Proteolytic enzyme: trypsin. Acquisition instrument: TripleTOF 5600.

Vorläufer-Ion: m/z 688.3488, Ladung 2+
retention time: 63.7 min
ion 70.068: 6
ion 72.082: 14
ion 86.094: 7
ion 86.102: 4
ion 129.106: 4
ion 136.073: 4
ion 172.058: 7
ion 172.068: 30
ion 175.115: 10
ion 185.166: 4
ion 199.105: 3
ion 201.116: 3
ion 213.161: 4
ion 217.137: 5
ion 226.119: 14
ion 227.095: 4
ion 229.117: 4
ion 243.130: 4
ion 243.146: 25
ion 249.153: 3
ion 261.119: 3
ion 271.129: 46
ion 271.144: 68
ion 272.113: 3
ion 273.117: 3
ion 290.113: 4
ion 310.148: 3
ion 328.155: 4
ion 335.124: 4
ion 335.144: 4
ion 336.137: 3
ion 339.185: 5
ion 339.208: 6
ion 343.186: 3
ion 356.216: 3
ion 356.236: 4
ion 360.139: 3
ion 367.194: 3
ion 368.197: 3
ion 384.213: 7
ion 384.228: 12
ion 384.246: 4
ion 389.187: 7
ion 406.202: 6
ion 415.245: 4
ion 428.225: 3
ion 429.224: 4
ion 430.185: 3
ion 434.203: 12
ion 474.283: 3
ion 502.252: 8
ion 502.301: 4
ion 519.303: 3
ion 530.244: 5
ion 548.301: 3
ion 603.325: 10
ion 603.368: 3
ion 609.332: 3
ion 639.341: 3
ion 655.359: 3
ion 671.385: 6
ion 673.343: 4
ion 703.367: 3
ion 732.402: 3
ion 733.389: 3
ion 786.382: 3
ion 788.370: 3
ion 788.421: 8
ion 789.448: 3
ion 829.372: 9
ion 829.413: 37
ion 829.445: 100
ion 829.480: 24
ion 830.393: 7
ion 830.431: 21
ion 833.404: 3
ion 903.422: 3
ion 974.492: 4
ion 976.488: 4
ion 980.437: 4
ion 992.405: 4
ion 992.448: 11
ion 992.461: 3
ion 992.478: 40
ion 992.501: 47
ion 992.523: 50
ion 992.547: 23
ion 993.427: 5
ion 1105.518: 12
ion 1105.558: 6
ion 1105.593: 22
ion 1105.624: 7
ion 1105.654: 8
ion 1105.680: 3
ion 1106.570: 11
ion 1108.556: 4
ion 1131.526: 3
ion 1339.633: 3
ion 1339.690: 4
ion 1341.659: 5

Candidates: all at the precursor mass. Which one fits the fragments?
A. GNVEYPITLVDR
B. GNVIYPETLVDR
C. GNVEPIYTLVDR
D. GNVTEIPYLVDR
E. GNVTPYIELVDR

The answer is GNVIYPETLVDR, option B.

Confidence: 99%
Fragment annotation: 70.07: P immonium, 72.08: V immonium, 86.09: L/I immonium, 172.07: b2, 175.12: y1, 243.15: a3, 271.14: b3, 273.12: y2-NH3, 328.16: int(PET), 356.24: a4, 367.19: b4-NH3, 384.23: b4, 502.30: y4, 530.24: b5-NH3, 603.33: y5, 732.40: y6, 829.45: y7, 974.49: y8-H2O, 992.50: y8, 1105.59: y9